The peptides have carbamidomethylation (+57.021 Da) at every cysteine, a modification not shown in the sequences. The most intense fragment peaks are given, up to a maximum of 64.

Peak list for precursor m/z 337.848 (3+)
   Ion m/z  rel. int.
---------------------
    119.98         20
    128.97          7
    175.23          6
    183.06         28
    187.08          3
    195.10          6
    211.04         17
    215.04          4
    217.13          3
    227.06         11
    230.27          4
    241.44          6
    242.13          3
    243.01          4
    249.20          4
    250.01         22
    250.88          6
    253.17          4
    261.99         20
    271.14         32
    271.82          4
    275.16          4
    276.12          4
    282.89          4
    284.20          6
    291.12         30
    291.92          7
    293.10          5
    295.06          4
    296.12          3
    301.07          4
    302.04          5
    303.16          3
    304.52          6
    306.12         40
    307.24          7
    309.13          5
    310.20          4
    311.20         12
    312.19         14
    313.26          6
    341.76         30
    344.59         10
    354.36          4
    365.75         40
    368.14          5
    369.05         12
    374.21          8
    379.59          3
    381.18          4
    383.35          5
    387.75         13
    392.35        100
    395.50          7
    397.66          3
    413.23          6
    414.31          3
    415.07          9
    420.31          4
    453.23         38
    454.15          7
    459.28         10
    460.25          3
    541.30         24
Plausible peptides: {"EVTTKFMR": "99%"}
Mods: none
Molecular formula: C44H74N12O13S
Theoretical neutral mass: 1010.5219 Da
Backbone bonds with an ion: 5 of 7
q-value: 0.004
Organism: Schizosaccharomyces pombe
Precursor neutral mass: 1010.522 Da
Cleavage: one end was not made by the enzyme
Ion assignments:
306.12 y2
453.23 y3
227.06 y3(2+)
291.12 y4(2+)
341.76 y5(2+)
392.35 y6(2+)
261.99 y6(3+)
211.04 b2-H2O
312.19 b3-H2O
541.30 b5-H2O
271.14 b5-H2O(2+)
119.98 immonium F
454.15 y3 13C

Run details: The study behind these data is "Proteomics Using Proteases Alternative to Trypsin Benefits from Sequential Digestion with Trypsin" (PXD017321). Derived from Schizosaccharomyces pombe OY26. The sample: strain: oy26; material: whole cell lysate; extract: in-gel digest with AspN. Digestion: Asp-N. Instrument: LTQ Orbitrap Elite, CID. Expect fragment mass errors of up to 0.5 m/z.